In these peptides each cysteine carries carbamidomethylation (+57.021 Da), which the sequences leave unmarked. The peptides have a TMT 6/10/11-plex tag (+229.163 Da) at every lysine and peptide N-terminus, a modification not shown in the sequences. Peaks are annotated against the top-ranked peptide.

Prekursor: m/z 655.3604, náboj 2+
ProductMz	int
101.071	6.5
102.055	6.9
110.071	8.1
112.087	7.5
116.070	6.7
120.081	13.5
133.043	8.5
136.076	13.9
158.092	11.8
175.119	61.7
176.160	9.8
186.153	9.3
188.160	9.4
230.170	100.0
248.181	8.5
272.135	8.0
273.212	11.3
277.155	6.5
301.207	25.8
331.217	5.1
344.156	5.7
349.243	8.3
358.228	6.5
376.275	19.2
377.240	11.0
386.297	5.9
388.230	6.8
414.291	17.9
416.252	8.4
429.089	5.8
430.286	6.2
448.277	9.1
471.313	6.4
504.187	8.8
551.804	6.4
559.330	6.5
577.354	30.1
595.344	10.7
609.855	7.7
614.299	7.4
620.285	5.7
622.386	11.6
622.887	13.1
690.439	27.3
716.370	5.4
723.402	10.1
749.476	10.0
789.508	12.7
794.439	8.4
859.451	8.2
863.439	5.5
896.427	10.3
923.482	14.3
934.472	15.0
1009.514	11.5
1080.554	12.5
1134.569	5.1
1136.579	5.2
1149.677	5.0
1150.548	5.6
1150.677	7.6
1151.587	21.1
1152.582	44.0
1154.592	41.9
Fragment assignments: y1+ at 175.119, y5+ at 620.285, y7+ at 896.427, y8+ at 1009.514, b1+ at 301.207, b2+ at 414.291, b3+ at 577.354, b4+ at 690.439, b5+ at 789.508, y1-NH3+ at 158.092, y3-NH3+ at 344.156, y4-NH3+ at 504.187, a1+ at 273.212, a2+ at 386.297, imm(E) at 102.055, imm(R-NH3) at 112.087, imm(C(cam)) at 133.043, imm(Y) at 136.076, tag ion at 230.170
Matches: {"ALYLVCGER": "99%"}
Theoretical neutral mass: 1308.7063 Da | Bonds covered: 6 of 8 | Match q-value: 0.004 | Neutral mass: 1308.706 Da | Cleavage: one end was not made by the enzyme

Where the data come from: Sampled organism(s): Rattus norvegicus. Experimental condition: strain: INS-1E; material: cell lysate; medium: Krebs-Ringer bicarbonate HEPES buffer; multiplexed conditions: high glucose 16.7 mM and low glucose 2.5 mM at 5, 30 and 60 min. The protease used was trypsin. Spectra were acquired on LTQ Orbitrap Elite.